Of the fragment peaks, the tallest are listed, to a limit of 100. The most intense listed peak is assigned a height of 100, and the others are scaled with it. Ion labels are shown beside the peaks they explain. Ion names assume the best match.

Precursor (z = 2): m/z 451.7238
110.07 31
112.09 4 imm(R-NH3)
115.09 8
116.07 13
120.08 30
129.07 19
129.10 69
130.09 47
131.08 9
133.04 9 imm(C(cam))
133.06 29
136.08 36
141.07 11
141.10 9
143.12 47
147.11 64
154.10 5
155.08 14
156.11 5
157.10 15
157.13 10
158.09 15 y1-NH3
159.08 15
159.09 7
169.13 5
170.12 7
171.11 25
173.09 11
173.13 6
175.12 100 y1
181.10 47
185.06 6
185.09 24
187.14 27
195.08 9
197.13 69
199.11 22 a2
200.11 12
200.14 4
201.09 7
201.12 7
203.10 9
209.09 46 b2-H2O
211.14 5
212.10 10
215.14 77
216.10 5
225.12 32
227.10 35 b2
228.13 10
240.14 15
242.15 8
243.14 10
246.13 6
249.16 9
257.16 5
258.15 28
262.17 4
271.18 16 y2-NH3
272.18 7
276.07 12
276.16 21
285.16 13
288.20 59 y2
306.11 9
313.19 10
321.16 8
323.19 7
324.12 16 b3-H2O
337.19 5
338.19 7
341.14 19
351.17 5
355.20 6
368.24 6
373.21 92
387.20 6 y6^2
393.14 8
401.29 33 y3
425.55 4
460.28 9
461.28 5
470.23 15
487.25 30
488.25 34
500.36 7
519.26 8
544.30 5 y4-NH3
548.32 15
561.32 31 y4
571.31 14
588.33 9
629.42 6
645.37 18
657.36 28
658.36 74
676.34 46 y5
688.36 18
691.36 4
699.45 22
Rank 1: EPDC[Carbamidomethyl]ILR, very strong
Monoisotopic mass: 901.4328 Da
Precursor error: +0.3 ppm
Backbone bonds with an ion: 6 of 6
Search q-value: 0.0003
Protein match: Aspartate aminotransferase (GOT1, A0A5F9CJY4)
Observed mass: 901.433 Da
Order not shown by the fragments: none

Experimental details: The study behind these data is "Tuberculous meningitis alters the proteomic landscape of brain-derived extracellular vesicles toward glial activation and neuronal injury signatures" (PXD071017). Sample source (organism): Oryctolagus cuniculus. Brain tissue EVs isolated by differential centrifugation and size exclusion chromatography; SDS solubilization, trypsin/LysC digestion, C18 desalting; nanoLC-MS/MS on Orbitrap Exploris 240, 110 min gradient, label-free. Conditions of this sample: material: brain-derived extracellular vesicles. The peptides result from digestion with trypsin. Instrument for these spectra: Orbitrap Exploris 240.